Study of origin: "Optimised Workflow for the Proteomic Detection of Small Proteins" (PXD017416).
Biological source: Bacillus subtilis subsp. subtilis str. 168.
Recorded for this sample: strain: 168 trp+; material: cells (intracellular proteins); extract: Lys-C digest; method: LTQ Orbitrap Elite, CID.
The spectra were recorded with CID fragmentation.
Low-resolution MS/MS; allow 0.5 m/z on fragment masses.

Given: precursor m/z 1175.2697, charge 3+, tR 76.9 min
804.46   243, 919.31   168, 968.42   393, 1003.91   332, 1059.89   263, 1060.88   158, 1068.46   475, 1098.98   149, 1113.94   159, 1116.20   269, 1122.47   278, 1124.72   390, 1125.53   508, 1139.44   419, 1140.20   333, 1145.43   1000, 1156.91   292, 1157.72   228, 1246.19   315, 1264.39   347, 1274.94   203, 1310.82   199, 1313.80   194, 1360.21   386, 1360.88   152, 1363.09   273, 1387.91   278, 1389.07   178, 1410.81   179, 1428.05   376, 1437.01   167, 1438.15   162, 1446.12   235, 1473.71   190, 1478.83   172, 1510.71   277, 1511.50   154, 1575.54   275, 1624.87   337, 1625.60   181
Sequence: LN[+0.9840]GGAMRVPTPNVSLVDLVAELDKEVTAEEVNAA as its M+1 isotope
Confidence: 55%
Alternatives: LN[+0.9840]GGAMRVPTPNVSLVDLVAELDKEVTAEEVN[+0.9840]AA - 15%; LNGGAMRVPTPN[+0.9840]VSLVDLVAELDKEVTAEEVNAA as its M+1 isotope - 10%; LNGGAMRVPTPN[+0.9840]VSLVDLVAELDKEVTAEEVN[+0.9840]AA - 5%; anything else - 15%
Peak annotations for the first candidate: 804.46 y8, 1313.80 y25++, 968.42 b19++, 1003.91 b20++, 1068.46 b21++, 1124.72 b22++, 1246.19 b24++, 1310.82 b25++, 1360.21 b26++, 1410.81 b27++, 1446.12 b28++, 1510.71 b29++, 1575.54 b30++, 1624.87 b31++, 1145.43 b33+++, 1098.98 y32+++ or y21-H2O++